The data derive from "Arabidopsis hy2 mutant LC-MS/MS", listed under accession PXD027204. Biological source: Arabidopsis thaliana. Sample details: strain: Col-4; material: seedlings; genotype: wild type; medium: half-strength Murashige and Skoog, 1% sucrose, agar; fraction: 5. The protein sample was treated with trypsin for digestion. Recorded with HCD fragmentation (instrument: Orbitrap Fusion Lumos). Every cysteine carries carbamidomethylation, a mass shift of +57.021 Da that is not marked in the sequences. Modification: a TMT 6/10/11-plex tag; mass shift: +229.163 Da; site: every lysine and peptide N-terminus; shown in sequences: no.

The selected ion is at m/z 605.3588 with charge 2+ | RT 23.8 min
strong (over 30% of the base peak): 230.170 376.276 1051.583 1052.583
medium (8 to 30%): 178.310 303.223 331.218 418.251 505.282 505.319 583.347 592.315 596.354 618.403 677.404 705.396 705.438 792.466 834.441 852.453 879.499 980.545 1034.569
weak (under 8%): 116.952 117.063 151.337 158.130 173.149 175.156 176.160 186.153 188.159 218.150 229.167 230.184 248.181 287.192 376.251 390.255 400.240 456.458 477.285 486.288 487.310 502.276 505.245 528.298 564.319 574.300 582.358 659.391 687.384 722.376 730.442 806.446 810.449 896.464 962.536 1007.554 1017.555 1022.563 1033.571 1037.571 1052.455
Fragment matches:
230.170: whole tag
303.223: a1
331.218: b1
376.276: y1
390.255: a2
400.240: b2-H2O
418.251: b2
477.285: a3
487.310: y2-H2O
505.282: b3
505.319: y2
564.319: a4
574.300: b4-H2O
592.315: b4
596.354: precursor-H2O²⁺
618.403: y3
677.404: a5
687.384: b5-H2O
705.396: b5
705.438: y4
792.466: y5
806.446: a6
834.441: b6
879.499: y6
Shortlist: {"TSSSIEK": "very high"}
Chemical formula: C46[13C]8H94N10[15N]2O18; Calculated mass: 1208.7018 Da; Precursor error: +1.0 ppm; Explained intensity: 54%; Bonds covered: 6 of 6; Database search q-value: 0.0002; Order not shown by the fragments: none